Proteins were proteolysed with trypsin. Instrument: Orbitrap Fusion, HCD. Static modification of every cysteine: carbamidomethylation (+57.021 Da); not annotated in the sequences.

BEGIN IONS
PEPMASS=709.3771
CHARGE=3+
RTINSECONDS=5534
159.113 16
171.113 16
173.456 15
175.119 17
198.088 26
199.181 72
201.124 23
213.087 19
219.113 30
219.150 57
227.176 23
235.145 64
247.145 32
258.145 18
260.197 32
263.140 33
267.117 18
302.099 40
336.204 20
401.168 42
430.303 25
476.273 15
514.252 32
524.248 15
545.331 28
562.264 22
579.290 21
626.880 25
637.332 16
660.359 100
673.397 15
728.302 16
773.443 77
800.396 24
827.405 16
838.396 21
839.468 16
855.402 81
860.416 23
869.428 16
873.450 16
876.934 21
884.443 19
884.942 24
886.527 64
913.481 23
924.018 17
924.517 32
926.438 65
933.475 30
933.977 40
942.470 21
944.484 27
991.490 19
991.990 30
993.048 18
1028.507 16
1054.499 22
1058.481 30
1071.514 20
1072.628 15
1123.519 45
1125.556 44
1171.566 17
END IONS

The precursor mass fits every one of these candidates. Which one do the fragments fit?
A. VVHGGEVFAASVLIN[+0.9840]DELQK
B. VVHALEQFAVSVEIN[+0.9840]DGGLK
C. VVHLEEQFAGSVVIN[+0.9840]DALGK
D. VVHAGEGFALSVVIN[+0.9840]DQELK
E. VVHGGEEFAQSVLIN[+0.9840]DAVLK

(E)

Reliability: firm
What each peak is: 260.197 is y2; 302.099 is N[+0.9840]DA internal; 336.204 is b3; 401.168 is N[+0.9840]DAV internal; 430.303 is y4; 545.331 is y5; 562.264 is b11-H2O++; 579.290 is b6; 660.359 is y6; 773.443 is y7; 827.405 is a8; 855.402 is b8; 886.527 is y8; 926.438 is b9; 1054.499 is b10; 1072.628 is y10; 1123.519 is b11-H2O